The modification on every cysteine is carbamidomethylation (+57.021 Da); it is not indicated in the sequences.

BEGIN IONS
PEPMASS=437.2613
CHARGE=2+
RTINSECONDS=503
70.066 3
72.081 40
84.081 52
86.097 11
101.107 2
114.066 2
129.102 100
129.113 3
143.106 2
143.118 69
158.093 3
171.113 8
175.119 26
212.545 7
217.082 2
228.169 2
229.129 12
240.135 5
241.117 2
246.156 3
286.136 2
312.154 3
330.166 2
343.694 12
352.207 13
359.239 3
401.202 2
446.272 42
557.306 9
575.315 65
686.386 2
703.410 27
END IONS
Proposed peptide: AVKESIAR (0.99)
Monoisotopic mass: 872.5080 Da
Backbone bonds with an ion: 6 of 7
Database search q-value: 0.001
Peak assignments: 175.119 -> y1 | 246.156 -> y2 | 359.239 -> y3 | 446.272 -> y4 | 575.315 -> y5 | 703.410 -> y6 | 352.207 -> y6 2+ | 171.113 -> b2 | 158.093 -> y1-NH3 | 229.129 -> y2-NH3 | 557.306 -> y5-H2O | 686.386 -> y6-NH3 | 343.694 -> y6-NH3 2+ | 143.118 -> a2 | 217.082 -> ES internal | 228.169 -> VK internal | 312.154 -> ESI-H2O internal | 330.166 -> ESI internal | 401.202 -> ESIA internal | 72.081 -> V immonium | 84.081 -> K-NH3 immonium | 86.097 -> L/I immonium | 101.107 -> K immonium | 129.113 -> R immonium

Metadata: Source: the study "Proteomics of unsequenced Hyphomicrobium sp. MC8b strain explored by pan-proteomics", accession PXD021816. Material from Hyphomicrobium sp. MC8b was analysed. Experimental condition: strain: MC8b; material: cells; medium: mineral minimal medium; time: exponential phase; genome: PRJEB40967. Cleaved with trypsin. MS instrument: Q Exactive HF.